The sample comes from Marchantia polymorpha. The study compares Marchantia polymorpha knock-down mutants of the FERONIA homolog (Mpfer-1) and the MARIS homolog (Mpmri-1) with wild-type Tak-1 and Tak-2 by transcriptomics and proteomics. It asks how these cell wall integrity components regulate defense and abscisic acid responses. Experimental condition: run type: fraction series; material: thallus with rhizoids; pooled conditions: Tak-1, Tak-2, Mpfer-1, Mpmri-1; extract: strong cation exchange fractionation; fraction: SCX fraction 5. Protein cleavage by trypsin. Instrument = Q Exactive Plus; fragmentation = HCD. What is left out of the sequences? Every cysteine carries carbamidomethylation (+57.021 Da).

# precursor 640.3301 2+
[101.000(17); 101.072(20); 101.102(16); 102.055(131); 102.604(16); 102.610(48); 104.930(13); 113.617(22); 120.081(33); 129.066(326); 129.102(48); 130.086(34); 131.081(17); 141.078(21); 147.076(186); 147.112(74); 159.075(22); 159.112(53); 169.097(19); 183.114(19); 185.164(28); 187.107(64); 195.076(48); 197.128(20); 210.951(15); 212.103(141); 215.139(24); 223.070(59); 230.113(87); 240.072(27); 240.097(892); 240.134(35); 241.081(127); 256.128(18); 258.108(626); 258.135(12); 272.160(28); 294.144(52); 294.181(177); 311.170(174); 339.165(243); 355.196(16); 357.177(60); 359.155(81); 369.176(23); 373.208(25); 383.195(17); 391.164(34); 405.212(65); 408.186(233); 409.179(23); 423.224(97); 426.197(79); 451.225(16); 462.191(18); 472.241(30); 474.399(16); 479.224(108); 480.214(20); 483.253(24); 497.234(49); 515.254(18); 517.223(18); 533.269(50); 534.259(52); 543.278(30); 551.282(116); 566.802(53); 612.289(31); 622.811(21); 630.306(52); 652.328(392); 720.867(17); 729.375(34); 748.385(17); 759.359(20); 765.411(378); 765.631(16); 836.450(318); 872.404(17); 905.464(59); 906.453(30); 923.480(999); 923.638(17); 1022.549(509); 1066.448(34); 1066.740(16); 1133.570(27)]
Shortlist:
- EQVSALTQEFK	0.99
Modified residues: none | Formula: C56H90N14O20 | Bond coverage: 9 of 10 | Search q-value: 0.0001 | Protein match: Citrate synthase (AXG93_4776s1100, A0A176VS79) | Organism: Marchantia polymorpha
Matched peaks:
- imm(Q), 101.072
- a1, 102.055
- imm(F), 120.081
- y1-H2O, 129.102
- y1-NH3, 130.086
- internal SA-CO, 131.081
- y1, 147.112
- internal SA, 159.075
- internal VS-CO, 159.112
- internal VS-H2O, 169.097
- internal VS, 187.107
- internal LT-H2O, 197.128
- internal LT, 215.139
- a2, 230.113
- b2-H2O, 240.097
- b2-NH3, 241.081
- b2, 258.108
- internal SAL, 272.160
- y2, 294.181
- b3-H2O, 339.165
- b3, 357.177
- internal TQE, 359.155
- internal SALT, 373.208
- y3-H2O, 405.212
- y3, 423.224
- b4-H2O, 426.197
- internal LTQE, 472.241
- b5-H2O, 497.234
- y4-H2O, 533.269
- y4-NH3, 534.259
- y4, 551.282
- y10-H2O^2, 566.802
- y5, 652.328
- b7, 729.375
- y6-NH3, 748.385
- y6, 765.411
- y7, 836.450
- y8-H2O, 905.464
- y8-NH3, 906.453
- y8, 923.480
- y9, 1022.549